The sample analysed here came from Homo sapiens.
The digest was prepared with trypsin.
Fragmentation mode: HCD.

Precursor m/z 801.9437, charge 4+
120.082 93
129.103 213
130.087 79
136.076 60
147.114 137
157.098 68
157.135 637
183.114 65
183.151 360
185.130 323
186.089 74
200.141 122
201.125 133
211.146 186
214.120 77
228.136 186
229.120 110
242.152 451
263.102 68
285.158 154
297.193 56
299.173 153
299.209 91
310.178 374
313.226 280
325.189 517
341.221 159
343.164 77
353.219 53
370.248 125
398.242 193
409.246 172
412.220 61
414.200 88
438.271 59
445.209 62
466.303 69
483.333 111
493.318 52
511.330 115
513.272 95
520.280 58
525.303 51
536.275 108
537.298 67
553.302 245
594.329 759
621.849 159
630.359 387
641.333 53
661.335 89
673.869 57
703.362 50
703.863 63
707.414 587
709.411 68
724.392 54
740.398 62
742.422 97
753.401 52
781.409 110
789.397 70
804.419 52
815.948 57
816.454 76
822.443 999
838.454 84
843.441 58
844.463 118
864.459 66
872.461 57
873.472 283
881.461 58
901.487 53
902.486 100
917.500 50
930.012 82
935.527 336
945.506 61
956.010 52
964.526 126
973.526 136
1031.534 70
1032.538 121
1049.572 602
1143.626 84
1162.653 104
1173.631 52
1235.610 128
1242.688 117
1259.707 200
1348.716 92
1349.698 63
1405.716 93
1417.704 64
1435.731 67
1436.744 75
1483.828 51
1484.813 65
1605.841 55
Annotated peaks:
* 120.08 = immonium F
* 129.10 = y1-H2O
* 130.09 = y1-NH3
* 136.08 = immonium Y
* 147.11 = y1
* 157.10 = int(GV)
* 157.14 = a2
* 183.11 = int(LS-H2O)
* 183.15 = int(PL-CO)
* 185.13 = b2
* 186.09 = int(GQ)
* 200.14 = int(LN-CO)
* 201.13 = int(LS)
* 211.15 = int(PL)
* 214.12 = int(GVG)
* 228.14 = int(LN)
* 229.12 = int(DL)
* 242.15 = b3
* 263.10 = int(FD)
* 285.16 = int(GQV)
* 299.17 = int(IGQ)
* 310.18 = y2
* 313.23 = a4
* 325.19 = int(PLN)
* 341.22 = b4
* 343.16 = int(NLD)
* 370.25 = a5
* 398.24 = b5
* 409.25 = y3
* 412.22 = int(SPLN)
* 414.20 = int(DIGQ)
* 438.27 = int(PLNL)
* 483.33 = a6
* 493.32 = b6-H2O
* 511.33 = b6
* 520.28 = y4-NH3
* 553.30 = int(PLNLD)
* 594.33 = y5
* 621.85 = y11-NH3++
* 630.36 = y11++
* 673.87 = y12++
* 707.41 = y6
* 742.42 = b14++
* 822.44 = y7
* 844.46 = b9
* 864.46 = b16-H2O++
* 873.47 = b16++
* 930.01 = b17++
* 935.53 = y8
* 964.53 = b18-H2O++
* 973.53 = b18++
* 1032.54 = y9-NH3
* 1049.57 = y9
* 1162.65 = y10
* 1242.69 = y11-NH3
* 1259.71 = y11
* 1483.83 = b14
Match: AIGVGLGFELQRLEFDLSPLNLDIGQVYK - 0.99
Chemical formula: C148H234N36O43
Monoisotopic mass: 3203.7231 Da
Intensity explained: 80%
Bonds covered: 19 of 28
Source protein: L-aminoadipate-semialdehyde dehydrogenase-phosphopantetheinyl transferase (AASDHPPT, Q9NRN7)
Order not shown by the fragments: A1-I2, G7-E9, L10-E14, F15-D16, G25-Q26